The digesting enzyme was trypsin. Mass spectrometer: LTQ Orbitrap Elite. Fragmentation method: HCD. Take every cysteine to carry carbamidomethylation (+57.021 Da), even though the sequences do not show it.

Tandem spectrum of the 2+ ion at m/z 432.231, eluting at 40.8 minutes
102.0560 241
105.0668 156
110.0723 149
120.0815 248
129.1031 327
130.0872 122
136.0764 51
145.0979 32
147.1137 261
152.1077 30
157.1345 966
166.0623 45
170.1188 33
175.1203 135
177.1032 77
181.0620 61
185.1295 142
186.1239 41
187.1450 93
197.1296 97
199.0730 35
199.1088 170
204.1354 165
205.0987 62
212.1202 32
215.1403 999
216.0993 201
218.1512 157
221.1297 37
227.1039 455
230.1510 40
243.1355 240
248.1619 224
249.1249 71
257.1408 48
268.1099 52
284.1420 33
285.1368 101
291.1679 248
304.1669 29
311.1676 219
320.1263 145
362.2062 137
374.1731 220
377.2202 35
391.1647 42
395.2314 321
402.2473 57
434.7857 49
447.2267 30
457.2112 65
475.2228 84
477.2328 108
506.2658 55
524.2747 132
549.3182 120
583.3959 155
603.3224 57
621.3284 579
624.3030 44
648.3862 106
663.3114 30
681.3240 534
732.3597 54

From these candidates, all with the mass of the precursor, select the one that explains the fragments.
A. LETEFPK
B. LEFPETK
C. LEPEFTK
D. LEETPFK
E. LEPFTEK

Answer: C (LEPEFTK).

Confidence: 99%
Ion assignments:
ion	m/z
y1	147.1137
y2	248.1619
y3	395.2314
y4	524.2747
y5	621.3284
y5 2+	311.1676
b2	243.1355
y1-H2O	129.1031
y1-NH3	130.0872
y2-H2O	230.1510
y3-H2O	377.2202
y4-H2O	506.2658
y5-H2O	603.3224
y6-H2O	732.3597
a2	215.1403
internal PEF	374.1731
internal PEFT	475.2228
immonium E	102.0560
immonium F	120.0815
Probably co-isolated: AIGFDASGK, charge 2, m/z 433.23; its peaks: b2 185.1295, y2 204.1354, y3 291.1679, y4 362.2062, y5 477.2328, y6 624.3030, y7 681.3240